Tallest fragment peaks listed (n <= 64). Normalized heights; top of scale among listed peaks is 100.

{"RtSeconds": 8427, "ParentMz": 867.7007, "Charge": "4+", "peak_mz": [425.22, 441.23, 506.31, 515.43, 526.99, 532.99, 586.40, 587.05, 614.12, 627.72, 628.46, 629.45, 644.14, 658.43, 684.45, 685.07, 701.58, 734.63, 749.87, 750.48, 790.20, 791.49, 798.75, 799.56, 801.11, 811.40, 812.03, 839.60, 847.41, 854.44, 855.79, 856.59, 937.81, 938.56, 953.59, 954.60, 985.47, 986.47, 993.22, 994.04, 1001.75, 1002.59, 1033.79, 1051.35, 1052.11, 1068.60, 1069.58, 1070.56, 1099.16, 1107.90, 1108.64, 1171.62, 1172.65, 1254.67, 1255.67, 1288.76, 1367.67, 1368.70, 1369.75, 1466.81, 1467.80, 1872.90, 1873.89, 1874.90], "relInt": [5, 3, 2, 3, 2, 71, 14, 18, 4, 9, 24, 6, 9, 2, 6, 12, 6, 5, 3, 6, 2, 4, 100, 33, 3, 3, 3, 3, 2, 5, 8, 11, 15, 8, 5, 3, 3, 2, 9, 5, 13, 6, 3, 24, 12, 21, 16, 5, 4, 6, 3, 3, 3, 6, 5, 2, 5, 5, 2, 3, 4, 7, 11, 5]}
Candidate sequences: {"(tmt)-GLDIPEVDWIVQYDPPDDPK(tmt)EYIHR": 0.99}
Formula: C154[13C]8H241N35[15N]2O47; Theoretical neutral mass: 3466.7815 Da; Error: -2.2 ppm; Species: Homo sapiens
Fragment annotation: 425.22 y3 | 515.43 b3 | 586.40 y7 2+ | 628.46 b4 | 629.45 b4 13C | 644.14 y8 2+ | 749.87 y10 2+ | 798.75 y11 2+ | 854.44 b6 | 855.79 y12 2+ | 937.81 y13 2+ | 953.59 b7 | 954.60 b7 13C | 993.22 y14-NH3 2+ | 1001.75 y14 2+ | 1051.35 y15 2+ | 1068.60 b8 | 1069.58 b8 13C | 1171.62 y7 | 1172.65 y7 13C | 1254.67 b9 | 1255.67 b9 13C | 1466.81 b11 | 1872.90 b14 | 1873.89 y13 | 1874.90 y13 13C

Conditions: Source species: Homo sapiens. The protein sample was treated with trypsin for digestion. Spectra were acquired by CID fragmentation; the instrument was Orbitrap Fusion Lumos. Fragment m/z values are accurate only to about 0.5.